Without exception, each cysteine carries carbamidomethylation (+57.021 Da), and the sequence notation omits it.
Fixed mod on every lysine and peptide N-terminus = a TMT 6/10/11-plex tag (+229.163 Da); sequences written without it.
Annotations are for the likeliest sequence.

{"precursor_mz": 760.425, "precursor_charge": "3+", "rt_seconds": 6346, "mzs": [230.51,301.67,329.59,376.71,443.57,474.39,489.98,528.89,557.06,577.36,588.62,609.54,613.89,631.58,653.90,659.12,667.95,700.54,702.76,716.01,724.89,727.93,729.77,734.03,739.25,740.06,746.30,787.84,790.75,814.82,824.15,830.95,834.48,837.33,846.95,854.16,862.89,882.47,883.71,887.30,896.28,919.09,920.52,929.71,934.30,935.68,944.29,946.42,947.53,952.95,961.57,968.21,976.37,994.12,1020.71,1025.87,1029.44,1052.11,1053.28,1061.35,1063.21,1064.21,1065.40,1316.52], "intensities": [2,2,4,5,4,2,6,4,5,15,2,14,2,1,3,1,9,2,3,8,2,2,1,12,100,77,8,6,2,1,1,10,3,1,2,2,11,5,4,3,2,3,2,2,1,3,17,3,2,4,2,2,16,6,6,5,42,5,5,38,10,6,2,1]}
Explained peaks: 376.71: y1 +K, 702.76: y4 +NVL, 862.89: y13^2, 976.37: y15^2 +NI, 329.59: b1 +V, 443.57: b2 +N, 787.84: b6, 716.01: b11^2, 952.95: b15^2, 887.30: b14-H2O^2, 301.67: a1
What it could be:
  VNIGSSFENRPM[Oxidation]NVLK (confidence 0.99)
Modified residues: oxidation on M12
Monoisotopic mass: 2278.2509 Da
Explained intensity: 12%
Cleavages seen: 7 of 15
Measured neutral mass: 2278.253 Da
Order not fixed by the main ion series: G4-S6, F7-P11, N13-L15

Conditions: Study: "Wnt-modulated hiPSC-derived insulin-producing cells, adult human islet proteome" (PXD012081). Species: Homo sapiens. Cells and islets lysed, FASP digestion, TMT 11-plex labelling, offline basic pH reversed-phase fractionation into 12 fractions; nanoLC (Accucore C18, 2.5 h gradient) on Orbitrap Fusion with multi-notch SPS-MS3 quantification. Sample conditions: run type: fraction series; material: hiPSC-derived pancreatic endocrine cells and adult pancreatic islets (mixed in TMT pool); extract: basic pH reversed-phase peptide fraction. Enzyme: trypsin. Which instrument and fragmentation? Orbitrap Fusion and CID. Fragment tolerance: 0.5 m/z.